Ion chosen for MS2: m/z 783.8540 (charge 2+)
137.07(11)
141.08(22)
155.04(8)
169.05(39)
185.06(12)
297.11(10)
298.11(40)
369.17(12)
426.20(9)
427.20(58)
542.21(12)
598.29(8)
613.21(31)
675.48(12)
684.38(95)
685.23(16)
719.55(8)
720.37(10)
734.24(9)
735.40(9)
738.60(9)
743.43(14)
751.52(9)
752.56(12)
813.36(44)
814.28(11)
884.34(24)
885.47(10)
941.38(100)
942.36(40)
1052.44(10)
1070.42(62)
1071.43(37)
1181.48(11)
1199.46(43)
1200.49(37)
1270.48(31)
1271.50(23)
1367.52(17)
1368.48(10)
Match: AGAPAEEGAEAADNQR(+10)
Posterior probability: 0.99
PTMs: a heavy SILAC label on R16; Chemical formula: C55[13C]6H97N17[15N]4O27; Monoisotopic mass: 1565.6945 Da; Precursor error: -0.7 ppm; Matched intensity: 76%; Protein's organism: Homo sapiens; Residues the ladder does not order: A1-A3, E10-A11, N14-Q15
Matched peaks:
- 941.38: y9
- 684.38: y6 or y13++
- 1070.42: y10
- 427.20: y3
- 813.36: y7
- 1199.46: y11
- 942.36: y9 M+1
- 1071.43: y10 M+1
- 1200.49: y11 M+1
- 613.21: y5
- 1270.48: y12
- 884.34: y8
- 1271.50: y12 M+1
- 1367.52: y13
- 542.21: y4
- 185.06: y1
- 675.48: y13-H2O++
- 814.28: y7 M+1
- 1181.48: y11-H2O
- 1052.44: y10-H2O
- 1368.48: y13 M+1
- 885.47: y8 M+1
- 297.11: b4
- 598.29: a7

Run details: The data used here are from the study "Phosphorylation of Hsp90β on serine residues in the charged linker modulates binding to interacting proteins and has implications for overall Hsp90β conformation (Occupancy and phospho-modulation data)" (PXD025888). The sample material stems from Homo sapiens. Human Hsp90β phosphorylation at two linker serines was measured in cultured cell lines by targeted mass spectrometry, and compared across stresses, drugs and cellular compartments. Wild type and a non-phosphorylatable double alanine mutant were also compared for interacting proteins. Hsp90β immunopurified, SDS-PAGE, trypsin/LysC digestion, SILAC heavy reference mixed 1:1; or miST digestion with TiO2 phosphopeptide enrichment. Orbitrap Fusion, nanoLC C18, PRM or DDA. Tandem mass spectra were obtained on Orbitrap Fusion. Fragment tolerance: 0.5 m/z.